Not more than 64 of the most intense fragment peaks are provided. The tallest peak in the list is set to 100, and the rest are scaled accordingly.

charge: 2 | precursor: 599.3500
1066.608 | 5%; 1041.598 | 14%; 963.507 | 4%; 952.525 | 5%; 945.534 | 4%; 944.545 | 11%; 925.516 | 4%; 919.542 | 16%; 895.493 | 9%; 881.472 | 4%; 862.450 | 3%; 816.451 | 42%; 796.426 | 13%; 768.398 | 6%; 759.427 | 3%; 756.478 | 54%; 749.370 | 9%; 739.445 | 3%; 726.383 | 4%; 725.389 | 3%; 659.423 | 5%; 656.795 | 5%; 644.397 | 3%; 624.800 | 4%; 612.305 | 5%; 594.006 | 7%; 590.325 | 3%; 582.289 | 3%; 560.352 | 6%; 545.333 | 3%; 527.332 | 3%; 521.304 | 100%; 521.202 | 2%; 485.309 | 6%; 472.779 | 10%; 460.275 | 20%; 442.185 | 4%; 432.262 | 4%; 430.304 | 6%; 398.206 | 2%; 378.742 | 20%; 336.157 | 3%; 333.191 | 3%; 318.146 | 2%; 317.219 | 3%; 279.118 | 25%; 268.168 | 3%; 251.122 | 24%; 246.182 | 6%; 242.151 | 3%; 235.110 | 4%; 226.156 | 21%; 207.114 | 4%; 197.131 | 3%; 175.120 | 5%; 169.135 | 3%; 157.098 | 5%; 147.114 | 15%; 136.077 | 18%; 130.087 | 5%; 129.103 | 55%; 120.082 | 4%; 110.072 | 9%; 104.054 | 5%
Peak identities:
a2+	129.10
y1-NH3+	130.09
y1+	147.11
b2+	157.10
int. VP-CO	169.14
int. VP	197.13
a3+	226.16
y2+	246.18
y3+	317.22
int. PKGD	398.21
y4+	430.30
y9++	472.78
y10++	521.30
y5+	545.33
int. PKGDVD	612.31
y6+	644.40
y7+	759.43
b8+	768.40
y8+	816.45
b9+	881.47
y9+	944.55
b10+	952.53
y10+	1041.60
Candidates:
1. GVPKGDVDLAVK, 0.99
Mods: none | Chemical formula: C53H92N14O17 | Calculated monoisotopic mass: 1196.6765 Da | Mass error: +7.5 ppm | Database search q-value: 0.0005 | Protein's organism: Acididesulfobacillus acetoxydans | Measured neutral mass: 1196.685 Da | Termini: one end was not made by the enzyme

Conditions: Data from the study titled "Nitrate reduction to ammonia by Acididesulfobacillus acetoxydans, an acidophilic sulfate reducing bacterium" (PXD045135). This sample is of Acididesulfobacillus acetoxydans origin. Experimental condition: strain: DSM 29876; material: cells; medium: anoxic basal medium with glycerol and yeast extract; time: mid-exponential phase; treatment: sulfate as electron acceptor (20 mM sulfate). The peptides result from digestion with trypsin. Mass spectrometer: Orbitrap Exploris 480. Fragmentation method: HCD.